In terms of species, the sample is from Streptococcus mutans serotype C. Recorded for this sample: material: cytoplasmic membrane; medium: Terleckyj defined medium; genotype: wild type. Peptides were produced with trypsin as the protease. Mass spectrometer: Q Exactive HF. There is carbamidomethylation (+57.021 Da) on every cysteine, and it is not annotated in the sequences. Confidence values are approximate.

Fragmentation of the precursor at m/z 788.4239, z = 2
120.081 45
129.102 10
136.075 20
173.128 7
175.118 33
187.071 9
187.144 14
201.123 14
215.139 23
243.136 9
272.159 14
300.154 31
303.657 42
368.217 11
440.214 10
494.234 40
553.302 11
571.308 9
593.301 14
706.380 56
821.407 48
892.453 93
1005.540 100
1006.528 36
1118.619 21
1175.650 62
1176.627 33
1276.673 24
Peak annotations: 120.08 imm(F) | 175.12 y1 | 187.07 b2 | 187.14 int. LT-CO | 215.14 int. LT | 272.16 a3 | 300.15 b3 | 440.21 b5-H2O | 494.23 y4 | 553.30 b6-H2O | 571.31 b6 | 593.30 y5 | 706.38 y6 | 821.41 y7 | 892.45 y8 | 1005.54 y9 | 1118.62 y10 | 1175.65 y11 | 1276.67 y12
Possible identities:
  ADLTGLLADLVGFDR (very high)
Chemical formula: C70H114N18O23 | Theoretical neutral mass: 1574.8304 Da | Matched intensity: 78% | Order not fixed by the main ion series: A1-D2, G12-D14